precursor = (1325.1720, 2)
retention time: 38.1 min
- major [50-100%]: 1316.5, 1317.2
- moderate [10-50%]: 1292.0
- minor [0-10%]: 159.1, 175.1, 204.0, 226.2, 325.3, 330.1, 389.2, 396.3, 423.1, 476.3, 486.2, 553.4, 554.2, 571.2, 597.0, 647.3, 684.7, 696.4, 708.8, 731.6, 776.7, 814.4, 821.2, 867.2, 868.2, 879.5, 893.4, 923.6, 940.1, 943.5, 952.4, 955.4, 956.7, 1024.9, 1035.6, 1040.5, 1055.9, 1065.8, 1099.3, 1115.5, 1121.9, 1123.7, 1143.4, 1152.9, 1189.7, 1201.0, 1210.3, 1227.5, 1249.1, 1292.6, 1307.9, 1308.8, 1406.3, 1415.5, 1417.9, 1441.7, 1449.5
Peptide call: QNSQLPAQVQNGPSQEELEIQRR 0.90
Modified residues: none; Formula: C109H181N37O40; Precursor error: +1.1 ppm; Explained intensity: 36%; Organism: Mus musculus; Order not shown by the fragments: Q1-Q8, V9-S14, Q15-E17, L18-R22
Peak identities:
y1: 175.1
y6: 814.4
b8: 867.2
b8 isotope: 868.2
parent-H2O²⁺: 1316.5
b14: 1449.5

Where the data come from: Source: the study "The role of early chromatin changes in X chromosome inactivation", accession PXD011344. This one is from Mus musculus. Nuclear extracts, anti-FLAG M2 magnetic bead IP, on-bead trypsin/LysC digestion, C18 StageTip desalting; nano-LC on 50 cm C18 column, 100 min gradient, Orbitrap Fusion with HCD fragmentation and ion trap MS2; label-free quantification. Peptides were generated by digestion with trypsin. Instrument and fragmentation method: Orbitrap Fusion, HCD. Fragment tolerance: 0.5 m/z.